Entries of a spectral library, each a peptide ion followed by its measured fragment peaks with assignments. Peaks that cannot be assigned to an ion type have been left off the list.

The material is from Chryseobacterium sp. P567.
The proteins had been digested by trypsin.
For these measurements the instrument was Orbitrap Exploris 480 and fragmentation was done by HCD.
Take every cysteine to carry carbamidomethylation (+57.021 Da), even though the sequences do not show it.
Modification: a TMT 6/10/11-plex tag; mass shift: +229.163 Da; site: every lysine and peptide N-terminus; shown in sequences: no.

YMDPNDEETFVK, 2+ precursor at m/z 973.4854
120.081 24 Imm-F
230.170 346 intact tag
327.129 25 internal DPN
365.238 83 a1
376.275 259 y1
393.233 194 b1
456.171 22 internal PNDE
475.343 110 y2
496.278 35 a2
524.273 114 b2
585.214 19 internal PNDEE
622.411 98 y3
639.300 999 b3
686.262 11 internal PNDEET
723.458 105 y4
834.492 11 y5-H2O
850.393 29 b5
852.500 60 y5
963.531 18 y6-H2O
964.476 59 parent-H2O^2
965.419 155 b6
981.543 124 y6
1094.464 45 b7
1096.571 32 y7
1195.512 14 a8
1210.616 17 y8
1223.505 52 b8
1289.654 29 y9-H2O
1307.666 481 y9
1324.557 40 b9
1422.692 46 y10
1443.623 16 a10
1453.615 13 b10-H2O
1471.624 39 b10
1553.731 45 y11
1570.689 46 b11
Est. probability: 0.99

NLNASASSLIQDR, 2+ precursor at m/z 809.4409
112.087 64 Imm-R-NH3
158.092 99 y1-NH3
175.119 999 y1
230.170 651 intact tag
273.119 75 y2-NH3
290.146 59 y2
316.218 150 a1
344.213 660 b1
401.178 132 y3-NH3
418.205 79 y3
429.303 202 a2
457.297 278 b2
531.289 74 y4
543.344 78 a3
571.340 362 b3
614.383 80 a4
642.377 212 b4
711.396 57 b5-H2O
729.409 204 b5
731.406 76 y6
800.439 385 b6
800.929 709 parent-NH3^2
818.435 127 y7
887.476 126 b7
889.472 124 y8
956.499 179 b8-H2O
974.508 260 b8
976.505 291 y9
1047.543 267 y10
1069.584 96 b9-H2O
1087.595 311 b9
1144.554 73 y11-NH3
1161.586 408 y11
1200.680 160 b10
1274.670 337 y12
1443.758 268 b12
Est. probability: 0.99

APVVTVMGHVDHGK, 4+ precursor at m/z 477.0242
110.071 314 Imm-H
167.093 44 internal GH-CO
173.128 199 internal VT-CO
183.113 38 internal VT-H2O
195.088 129 internal GH
201.123 71 internal VT
209.140 49 internal HV-CO
230.170 128 intact tag
237.135 37 internal HV
273.212 48 a1
285.682 67 y3^2
294.156 54 internal GHV
301.207 478 b1
326.128 176 internal MGH
343.195 35 y4^2
352.161 32 internal HVD
376.277 115 y1
392.730 65 y5^2
398.260 117 b2
409.183 57 internal GHVD
425.197 79 internal VMGH
433.297 370 y2
461.259 194 y6^2
469.333 212 a3
480.763 33 y7-H2O^2
489.770 283 y7^2
497.328 999 b3
546.285 55 y8-H2O^2
555.290 500 y8^2
568.401 65 a4
570.356 354 y3
596.397 345 b4
604.824 196 y9^2
655.348 247 y10^2
667.372 29 y4-H2O
679.433 188 b5-H2O
685.383 426 y4
697.444 180 b5
704.881 41 y11^2
784.451 185 y5
796.514 26 b6
978.533 35 y7
Est. probability: 0.99

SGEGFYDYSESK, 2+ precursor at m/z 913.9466
136.076 47 Imm-Y
230.170 999 intact tag
279.098 18 internal YD
289.207 90 a1
317.202 219 b1
374.223 94 b2
376.276 246 y1
463.308 423 y2
475.271 131 a3
503.266 378 b3
560.288 195 b4
574.339 18 y3-H2O
592.350 147 y3
661.369 24 y4-H2O
679.375 377 y4
707.356 272 b5
842.443 751 y5
870.417 183 b6
904.940 348 parent-H2O^2
940.451 28 y6-NH3
957.473 238 y6
967.433 30 b7-H2O
985.445 977 b7
1120.532 267 y7
1148.509 150 b8
1207.554 30 a9
1217.532 44 b9-H2O
1235.541 102 b9
1267.605 81 y8
1324.624 244 y9
1336.590 63 a10
1346.578 34 b10-H2O
1364.585 185 b10
1423.619 25 a11
1433.603 22 b11-H2O
1451.614 79 b11
1453.672 48 y10
1510.689 143 y11
Est. probability: 0.99

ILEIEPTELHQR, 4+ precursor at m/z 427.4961
110.071 125 Imm-H
171.113 137 internal PT-CO
175.119 158 y1
181.097 126 internal PT-H2O
199.108 87 internal PT
203.103 50 internal TE-CO
215.139 92 internal LE-CO
220.622 57 y3^2
230.170 205 intact tag
231.097 81 internal TE
243.133 41 internal LE
266.125 31 internal HQ
277.164 44 y4^2
286.151 44 y2-NH3
294.159 66 y7^3
303.177 160 y2
310.140 85 internal EPT-H2O
315.259 154 a1
328.150 50 internal EPT
332.680 46 y5-H2O^2
341.685 29 y5^2
343.254 418 b1
383.203 30 y6-H2O^2
392.209 109 y6^2
423.210 42 y3-NH3
431.730 32 y7-H2O^2
440.236 303 y3
456.338 452 b2
496.251 111 y8-H2O^2
553.320 268 y4
557.386 190 a3
585.381 999 b3
664.351 28 y5-H2O
670.468 38 a4
680.456 26 b4-H2O
682.363 272 y5
698.464 222 b4
765.399 29 y6-H2O
766.383 34 y6-NH3
783.410 394 y6
880.461 82 y7
Est. probability: 0.99